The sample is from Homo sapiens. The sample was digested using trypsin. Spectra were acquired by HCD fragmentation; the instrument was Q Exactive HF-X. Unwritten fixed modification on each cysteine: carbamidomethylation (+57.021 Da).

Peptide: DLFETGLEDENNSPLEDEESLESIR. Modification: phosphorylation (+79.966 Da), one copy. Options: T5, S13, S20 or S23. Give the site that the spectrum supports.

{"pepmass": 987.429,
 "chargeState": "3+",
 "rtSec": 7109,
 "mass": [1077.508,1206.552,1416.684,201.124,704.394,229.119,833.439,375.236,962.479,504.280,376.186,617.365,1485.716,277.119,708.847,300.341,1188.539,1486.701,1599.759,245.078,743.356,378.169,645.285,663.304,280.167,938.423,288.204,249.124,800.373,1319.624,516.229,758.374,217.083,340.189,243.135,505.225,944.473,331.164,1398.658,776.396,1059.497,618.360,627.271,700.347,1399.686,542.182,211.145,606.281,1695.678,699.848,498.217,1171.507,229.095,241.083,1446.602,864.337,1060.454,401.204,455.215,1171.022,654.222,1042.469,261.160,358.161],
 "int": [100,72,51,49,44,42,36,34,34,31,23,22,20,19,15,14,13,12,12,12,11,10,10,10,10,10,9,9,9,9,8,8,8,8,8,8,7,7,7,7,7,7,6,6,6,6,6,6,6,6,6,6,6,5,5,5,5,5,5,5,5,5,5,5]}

The signal assigned to y9 at 1077.508, y10 at 1206.552 and y12 at 1416.684 is compatible with S13 and not with S20. Evidence: b5 at 606.281, b6 at 663.304 and b7 at 776.396. Fits S13. Does not fit T5. The modification must be on S13, not on S23, to fit y9 at 1077.508, y10 at 1206.552 and y12 at 1416.684. The answer is S13, corresponding to DLFETGLEDENNS(ph)PLEDEESLESIR.

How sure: confident
Peak assignments: [(288.204, "y2"), (375.236, "y3"), (504.280, "y4"), (617.365, "y5"), (704.394, "y6"), (833.439, "y7"), (962.479, "y8"), (1077.508, "y9"), (1206.552, "y10"), (1319.624, "y11"), (1416.684, "y12"), (708.847, "y12^2"), (229.119, "b2"), (376.186, "b3"), (505.225, "b4"), (606.281, "b5"), (663.304, "b6"), (776.396, "b7"), (944.473, "y8-H2O"), (1059.497, "y9-H2O"), (1188.539, "y10-H2O"), (1398.658, "y12-H2O"), (699.848, "y12-H2O^2"), (700.347, "y12-NH3^2"), (1485.716, "y13-H3PO4"), (743.356, "y13-H3PO4^2"), (1599.759, "y14-H3PO4"), (800.373, "y14-H3PO4^2"), (645.285, "b6-H2O"), (758.374, "b7-H2O"), (1446.602, "b13-H3PO4"), (201.124, "a2"), (211.145, "internal-PL"), (217.083, "internal-ES"), (229.095, "internal-NN"), (243.135, "internal-LE"), (245.078, "internal-ED"), (249.124, "internal-FE-CO"), (261.160, "internal-LF"), (277.119, "internal-FE"), (340.189, "internal-PLE"), (358.161, "internal-LED"), (378.169, "internal-FET"), (401.204, "internal-ETGL"), (455.215, "internal-PLED")]